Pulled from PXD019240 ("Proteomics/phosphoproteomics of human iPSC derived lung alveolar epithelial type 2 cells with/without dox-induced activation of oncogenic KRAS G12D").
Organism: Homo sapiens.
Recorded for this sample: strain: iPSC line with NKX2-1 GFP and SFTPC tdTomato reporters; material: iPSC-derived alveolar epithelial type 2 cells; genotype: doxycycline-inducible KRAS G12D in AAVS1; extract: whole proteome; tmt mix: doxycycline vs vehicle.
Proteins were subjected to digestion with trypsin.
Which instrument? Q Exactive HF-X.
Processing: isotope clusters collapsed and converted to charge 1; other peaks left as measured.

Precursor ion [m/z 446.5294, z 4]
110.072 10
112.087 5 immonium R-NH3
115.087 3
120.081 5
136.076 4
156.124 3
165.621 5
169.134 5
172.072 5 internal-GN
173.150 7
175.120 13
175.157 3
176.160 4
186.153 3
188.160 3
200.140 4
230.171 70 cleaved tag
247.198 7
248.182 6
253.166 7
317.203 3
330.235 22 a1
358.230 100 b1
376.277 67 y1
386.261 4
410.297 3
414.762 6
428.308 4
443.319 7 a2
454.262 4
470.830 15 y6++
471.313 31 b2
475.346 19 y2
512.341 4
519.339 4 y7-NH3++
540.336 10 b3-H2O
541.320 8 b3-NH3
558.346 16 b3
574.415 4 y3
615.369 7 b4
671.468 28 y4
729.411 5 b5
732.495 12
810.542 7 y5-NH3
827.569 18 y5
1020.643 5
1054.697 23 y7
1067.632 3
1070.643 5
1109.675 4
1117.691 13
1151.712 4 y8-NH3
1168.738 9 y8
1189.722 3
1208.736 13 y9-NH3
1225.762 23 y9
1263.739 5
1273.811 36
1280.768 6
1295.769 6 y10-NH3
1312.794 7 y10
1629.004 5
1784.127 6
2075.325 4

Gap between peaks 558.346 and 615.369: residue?
Difference 57.023, in line with glycine (G) (residue mass 57.021).

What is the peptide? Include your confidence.
(tmt)-QLSGNNIRPVVK(tmt)
Certainty: almost certain, 99%

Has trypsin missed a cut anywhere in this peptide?
The peptide contains none.

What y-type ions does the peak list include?
y1, y2, y3, y4, y5, y6, y7, y8, y9 and y10.

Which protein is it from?
Myoferlin (MYOF, Q9NZM1), residues 210 to 221.